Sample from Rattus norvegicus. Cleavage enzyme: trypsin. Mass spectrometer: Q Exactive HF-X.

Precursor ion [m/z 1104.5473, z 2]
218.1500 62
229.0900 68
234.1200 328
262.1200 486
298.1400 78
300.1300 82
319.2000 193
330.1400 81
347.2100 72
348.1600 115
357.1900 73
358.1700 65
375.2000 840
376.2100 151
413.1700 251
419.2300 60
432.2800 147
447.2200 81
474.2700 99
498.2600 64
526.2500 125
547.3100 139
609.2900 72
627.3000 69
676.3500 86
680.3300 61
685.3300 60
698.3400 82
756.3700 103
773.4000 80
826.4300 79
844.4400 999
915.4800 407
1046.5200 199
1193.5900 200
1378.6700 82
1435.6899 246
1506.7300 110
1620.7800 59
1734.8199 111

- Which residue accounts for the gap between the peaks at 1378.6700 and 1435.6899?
  gap=57.0199; residue=glycine (G); residue mass=57.0215

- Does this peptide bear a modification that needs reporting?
  No modifications to list.

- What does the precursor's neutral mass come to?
  Result 2207.080 Da; calc: (m/z − 1.00728) × 2.

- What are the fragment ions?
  [(218.1500, "y2+"), (319.2000, "y3+"), (432.2800, "y4+"), (547.3100, "y5+"), (676.3500, "y6+"), (844.4400, "y8+"), (915.4800, "y9+"), (1046.5200, "y10+"), (1193.5900, "y11+"), (1378.6700, "y13+"), (1435.6899, "y14+"), (1506.7300, "y15+"), (1620.7800, "y16+"), (1734.8199, "y17+"), (262.1200, "b2+"), (375.2000, "b3+"), (474.2700, "b4+"), (773.4000, "b7+"), (826.4300, "y8-H2O+"), (357.1900, "b3-H2O+"), (358.1700, "b3-NH3+"), (685.3300, "b6-NH3+"), (756.3700, "b7-NH3+"), (234.1200, "a2+"), (347.2100, "a3+"), (298.1400, "int(PAE)"), (300.1300, "int(NNA)"), (413.1700, "int(PAED)"), (526.2500, "int(PAEDI)"), (627.3000, "int(PAEDIT)")]

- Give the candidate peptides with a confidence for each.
  NFLVNNAGGQFMAPAEDITAK, probability 99%